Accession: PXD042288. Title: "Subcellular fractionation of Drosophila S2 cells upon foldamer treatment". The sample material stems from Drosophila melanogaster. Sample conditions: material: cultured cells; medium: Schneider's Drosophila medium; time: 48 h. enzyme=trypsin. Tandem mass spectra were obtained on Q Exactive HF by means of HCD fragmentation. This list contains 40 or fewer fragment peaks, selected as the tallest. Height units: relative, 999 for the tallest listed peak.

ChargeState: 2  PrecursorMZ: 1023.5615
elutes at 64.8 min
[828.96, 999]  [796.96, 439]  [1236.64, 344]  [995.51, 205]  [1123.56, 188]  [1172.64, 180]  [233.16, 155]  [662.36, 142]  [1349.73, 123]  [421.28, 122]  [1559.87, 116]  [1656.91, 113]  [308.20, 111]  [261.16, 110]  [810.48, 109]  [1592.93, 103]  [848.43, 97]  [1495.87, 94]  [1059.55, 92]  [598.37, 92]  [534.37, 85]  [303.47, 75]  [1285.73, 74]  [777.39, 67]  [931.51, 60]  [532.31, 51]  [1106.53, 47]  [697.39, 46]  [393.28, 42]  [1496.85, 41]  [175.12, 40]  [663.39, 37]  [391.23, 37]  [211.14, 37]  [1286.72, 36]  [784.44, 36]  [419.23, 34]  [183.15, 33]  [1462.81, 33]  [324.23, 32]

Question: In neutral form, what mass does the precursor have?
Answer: First m/z − 1.00728, then × 2: 2045.108 Da.

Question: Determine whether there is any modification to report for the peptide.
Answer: Yes - oxidation on M16.

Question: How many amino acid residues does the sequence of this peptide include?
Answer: Residues: 18.

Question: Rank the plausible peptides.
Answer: FLEPPLILQFADGVAM(ox)LR (prob. 99%)

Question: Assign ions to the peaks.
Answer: {"175.12": "y1", "777.39": "y7", "848.43": "y8", "1123.56": "y10", "1236.64": "y11", "1349.73": "y12", "1462.81": "y13", "1559.87": "y14", "1656.91": "y15", "828.96": "y15^2", "261.16": "b2", "697.39": "b6", "810.48": "b7", "598.37": "y6-CH4SO", "931.51": "y9-CH4SO", "1106.53": "y10-NH3", "1172.64": "y11-CH4SO", "1285.73": "y12-CH4SO", "1495.87": "y14-CH4SO", "796.96": "y15-CH4SO^2", "233.16": "a2", "183.15": "internal-PL-CO", "211.14": "internal-PL", "308.20": "internal-PPL", "324.23": "internal-PLI", "421.28": "internal-PPLI", "534.37": "internal-PPLIL"}

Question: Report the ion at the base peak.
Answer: At m/z 828.96 the ion is y15^2, which denotes the last 15 residues (PPLILQFADGVAMLR), charge 2+.

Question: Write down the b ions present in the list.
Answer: b2, b6 and b7.